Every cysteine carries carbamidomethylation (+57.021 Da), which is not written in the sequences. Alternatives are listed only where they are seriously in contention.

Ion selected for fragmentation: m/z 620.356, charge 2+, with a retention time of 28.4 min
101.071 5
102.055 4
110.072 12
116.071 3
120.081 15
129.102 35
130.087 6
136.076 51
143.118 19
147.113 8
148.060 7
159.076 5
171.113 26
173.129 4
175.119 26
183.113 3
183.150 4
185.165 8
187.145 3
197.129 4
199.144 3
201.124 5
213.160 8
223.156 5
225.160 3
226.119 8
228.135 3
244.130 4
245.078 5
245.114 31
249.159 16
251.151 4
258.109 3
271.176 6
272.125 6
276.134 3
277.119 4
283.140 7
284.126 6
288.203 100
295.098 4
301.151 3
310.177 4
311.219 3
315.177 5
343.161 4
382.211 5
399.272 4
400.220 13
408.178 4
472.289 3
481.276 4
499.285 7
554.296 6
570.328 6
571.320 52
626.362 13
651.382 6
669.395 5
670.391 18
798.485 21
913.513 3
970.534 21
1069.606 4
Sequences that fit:
- VAVGDKVPADLR, likely
- VAVGDKVPADIR, unlikely
Mass alone cannot separate the I and L versions.
Observed mass: 1238.697 Da
Matched peaks (best match): {"143.118": "a2", "171.113": "b2", "175.119": "y1", "197.129": "int(VP)", "228.135": "int(AVG)", "244.130": "int(DK)", "271.176": "y2-17", "272.125": "int(VGD)", "284.126": "int(PAD)", "288.203": "y2", "301.151": "int(GDK)", "343.161": "int(AVGD)", "400.220": "int(VGDK)", "554.296": "y5-17", "570.328": "b6", "571.320": "y5", "651.382": "b7-18", "669.395": "b7", "670.391": "y6", "798.485": "y7", "913.513": "y8", "970.534": "y9", "1069.606": "y10"}

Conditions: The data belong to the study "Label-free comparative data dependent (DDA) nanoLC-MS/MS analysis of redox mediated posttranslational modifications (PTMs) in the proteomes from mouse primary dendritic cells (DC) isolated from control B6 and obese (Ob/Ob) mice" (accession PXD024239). The sample was obtained from Mus musculus. Digested with trypsin. What were the spectra measured on? Q Exactive HF.